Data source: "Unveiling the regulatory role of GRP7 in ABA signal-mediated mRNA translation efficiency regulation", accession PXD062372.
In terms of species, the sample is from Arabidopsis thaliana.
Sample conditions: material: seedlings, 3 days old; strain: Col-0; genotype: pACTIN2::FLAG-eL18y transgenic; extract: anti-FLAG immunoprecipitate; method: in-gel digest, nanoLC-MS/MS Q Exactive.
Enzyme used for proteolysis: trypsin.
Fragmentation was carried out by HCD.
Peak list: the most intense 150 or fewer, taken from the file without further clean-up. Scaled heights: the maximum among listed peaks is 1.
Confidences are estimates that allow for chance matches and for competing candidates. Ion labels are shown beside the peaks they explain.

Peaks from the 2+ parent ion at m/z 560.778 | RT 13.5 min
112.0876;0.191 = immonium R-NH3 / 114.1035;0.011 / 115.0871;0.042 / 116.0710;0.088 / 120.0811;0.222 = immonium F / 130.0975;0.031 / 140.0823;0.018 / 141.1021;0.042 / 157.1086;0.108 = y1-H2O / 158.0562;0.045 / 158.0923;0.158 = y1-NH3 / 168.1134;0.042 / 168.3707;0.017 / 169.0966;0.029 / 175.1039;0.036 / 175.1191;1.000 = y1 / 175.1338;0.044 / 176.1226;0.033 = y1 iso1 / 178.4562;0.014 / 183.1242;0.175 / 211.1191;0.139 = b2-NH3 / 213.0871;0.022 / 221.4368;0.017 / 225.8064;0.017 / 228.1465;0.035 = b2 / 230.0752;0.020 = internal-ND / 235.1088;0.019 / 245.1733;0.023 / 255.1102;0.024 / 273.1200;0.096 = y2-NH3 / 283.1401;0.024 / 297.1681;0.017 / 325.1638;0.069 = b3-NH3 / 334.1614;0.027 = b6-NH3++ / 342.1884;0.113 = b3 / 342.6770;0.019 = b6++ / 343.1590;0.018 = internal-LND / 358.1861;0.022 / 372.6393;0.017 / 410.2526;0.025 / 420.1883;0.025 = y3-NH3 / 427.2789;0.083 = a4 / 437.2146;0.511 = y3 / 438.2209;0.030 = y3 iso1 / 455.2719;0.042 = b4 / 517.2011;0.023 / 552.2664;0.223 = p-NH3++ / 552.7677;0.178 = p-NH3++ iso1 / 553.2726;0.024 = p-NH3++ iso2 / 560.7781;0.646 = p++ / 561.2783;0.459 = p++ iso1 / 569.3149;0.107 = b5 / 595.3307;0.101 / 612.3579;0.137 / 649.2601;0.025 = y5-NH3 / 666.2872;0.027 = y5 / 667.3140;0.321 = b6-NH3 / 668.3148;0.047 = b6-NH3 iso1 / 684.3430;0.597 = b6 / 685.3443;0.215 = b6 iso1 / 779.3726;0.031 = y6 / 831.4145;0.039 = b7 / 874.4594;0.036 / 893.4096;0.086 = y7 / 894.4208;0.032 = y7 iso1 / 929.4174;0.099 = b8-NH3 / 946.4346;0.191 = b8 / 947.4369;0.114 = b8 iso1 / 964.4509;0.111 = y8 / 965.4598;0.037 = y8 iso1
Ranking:
1) RANLNDFDR: 99%
PTMs: none
Formula: C46H73N17O16
Calculated mass: 1119.5421 Da
Matched intensity: 85%
Cleavages seen: 8 of 8
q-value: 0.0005
Order taken from the database: none